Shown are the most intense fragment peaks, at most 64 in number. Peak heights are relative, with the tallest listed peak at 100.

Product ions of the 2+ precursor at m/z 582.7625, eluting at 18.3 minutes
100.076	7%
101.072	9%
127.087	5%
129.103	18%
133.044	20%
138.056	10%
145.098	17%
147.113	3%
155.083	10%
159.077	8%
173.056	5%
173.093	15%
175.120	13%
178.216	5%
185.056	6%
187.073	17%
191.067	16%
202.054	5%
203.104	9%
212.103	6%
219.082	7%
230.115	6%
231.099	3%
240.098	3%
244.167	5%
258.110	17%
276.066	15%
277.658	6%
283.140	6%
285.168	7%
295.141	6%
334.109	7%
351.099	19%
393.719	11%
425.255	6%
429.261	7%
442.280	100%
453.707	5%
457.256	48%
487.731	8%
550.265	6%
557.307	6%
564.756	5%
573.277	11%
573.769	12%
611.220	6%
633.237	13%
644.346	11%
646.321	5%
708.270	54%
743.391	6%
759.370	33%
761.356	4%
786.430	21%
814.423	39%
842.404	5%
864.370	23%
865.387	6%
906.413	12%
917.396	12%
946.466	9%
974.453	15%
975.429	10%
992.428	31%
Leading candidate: ATQRPPYC[Carbamidomethyl]DG, probability 0.99
Modifications: carbamidomethylation on C8
Molecular formula: C48H73N15O17S
Calculated mass: 1163.5030 Da
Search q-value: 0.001
Precursor neutral mass: 1163.510 Da
Termini: one end was not made by the enzyme
Order not shown by the fragments: A1-T2, P6-Y7, D9-G10
Marked peaks:
- 101.072: Q immonium
- 133.044: C(cam) immonium
- 145.098: a2
- 155.083: b2-H2O
- 173.056: y2-H2O
- 173.093: b2
- 191.067: y2
- 277.658: b5²⁺
- 283.140: b3-H2O
- 351.099: y3
- 429.261: a4
- 457.256: b4
- 487.731: b8²⁺
- 611.220: y5
- 633.237: int(PPYC[Carbamidomethyl]D)
- 708.270: y6
- 786.430: a7
- 814.423: b7
- 864.370: y7
- 865.387: y7 iso1
- 946.466: a8
- 974.453: b8
- 992.428: y8

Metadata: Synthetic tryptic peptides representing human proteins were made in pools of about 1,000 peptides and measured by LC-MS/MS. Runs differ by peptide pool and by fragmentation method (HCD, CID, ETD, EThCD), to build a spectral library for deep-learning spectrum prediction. Experimental condition: run type: standard; material: synthetic tryptic peptide pool. Tandem mass spectra were obtained on Orbitrap Fusion ETD by means of HCD fragmentation. Origin: chemical peptide synthesis.